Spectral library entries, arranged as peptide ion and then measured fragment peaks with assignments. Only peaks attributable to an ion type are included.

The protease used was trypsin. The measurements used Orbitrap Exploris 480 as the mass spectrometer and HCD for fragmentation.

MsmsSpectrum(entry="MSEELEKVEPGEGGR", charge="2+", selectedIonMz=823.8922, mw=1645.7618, ms2=[(240.136,9,"EK-H2O internal"),(258.145,10,"EK internal"),(289.163,12,"y3"),(330.115,8,"b3-H2O"),(348.121,11,"b3"),(372.177,12,"EEL internal"),(459.213,13,"SEEL internal"),(464.745,9,"y9²⁺"),(477.167,25,"b4"),(572.282,100,"y6"),(585.810,11,"y11²⁺"),(590.248,12,"b5"),(650.338,12,"y12²⁺"),(701.325,71,"y7"),(714.847,15,"y13²⁺"),(719.294,15,"b6"),(758.370,17,"y14²⁺"),(800.396,88,"y8"),(814.885,27,"p-H2O²⁺"),(847.394,9,"b7"),(928.485,61,"y9"),(946.462,25,"b8"),(1057.523,48,"y10"),(1075.513,34,"b9"),(1170.618,18,"y11"),(1281.646,10,"y12-H2O")])
ID confidence: 0.99

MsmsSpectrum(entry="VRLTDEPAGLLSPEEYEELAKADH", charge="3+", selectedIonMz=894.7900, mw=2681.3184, ms2=[(110.072,17,"H immonium"),(120.081,20,"b2-NH3²⁺"),(136.077,27,"Y immonium"),(156.078,23,"y1"),(227.103,25,"EP internal"),(356.148,22,"PEE internal"),(470.249,48,"b9²⁺"),(526.797,32,"b10²⁺"),(541.278,24,"y5"),(585.339,15,"b5"),(626.862,20,"b12²⁺"),(654.362,26,"y6"),(714.379,36,"b6"),(715.829,68,"y12²⁺"),(716.331,77,"y12²⁺ isotope"),(759.352,43,"y13²⁺"),(783.409,24,"y7"),(912.444,24,"y8"),(939.494,99,"b9"),(1052.580,100,"b10"),(1075.506,31,"y9"),(1137.674,16,"a11"),(1165.662,52,"b11"),(1204.543,24,"y10"),(1205.563,19,"y22-NH3²⁺"),(1252.704,64,"b12"),(1264.141,17,"b23²⁺"),(1430.647,77,"y12"),(1517.694,32,"y13")])
ID confidence: 0.99

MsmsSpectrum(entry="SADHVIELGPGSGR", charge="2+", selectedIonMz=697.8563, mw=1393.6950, ms2=[(110.072,13,"H immonium"),(175.120,72,"y1"),(253.096,5,"DH internal"),(383.168,20,"a4"),(411.164,43,"b4"),(473.247,12,"y5"),(482.236,22,"a5"),(510.233,58,"b5"),(530.270,44,"y6"),(561.312,18,"y11²⁺"),(618.825,6,"y12²⁺"),(623.320,12,"b6"),(643.353,27,"y7"),(688.856,14,"p-H2O²⁺"),(752.365,13,"b7"),(755.361,5,"y8-NH3"),(772.397,45,"y8"),(865.451,11,"b8"),(885.483,100,"y9"),(984.554,39,"y10")])
ID confidence: 0.99

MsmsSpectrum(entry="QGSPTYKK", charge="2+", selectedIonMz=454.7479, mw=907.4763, ms2=[(101.072,9,"a1"),(129.103,49,"y1-H2O"),(130.087,13,"y1-NH3"),(136.077,5,"Y immonium"),(147.114,26,"y1"),(168.078,5,"b2-H2O"),(169.062,4,"b2-NH3"),(186.089,7,"b2"),(255.111,5,"b3-H2O"),(256.095,4,"b3-NH3"),(275.208,12,"y2"),(292.169,9,"YK internal"),(309.688,4,"y5-H2O²⁺"),(318.691,26,"y5²⁺"),(362.208,5,"y6²⁺"),(438.277,10,"y3"),(445.743,71,"p-H2O²⁺"),(446.237,100,"p-NH3²⁺"),(490.270,4,"PTYK internal"),(539.322,15,"y4"),(616.275,7,"b6-H2O"),(636.375,27,"y5"),(723.406,9,"y6"),(744.376,10,"b7-H2O"),(780.432,10,"y7")])
ID confidence: 0.99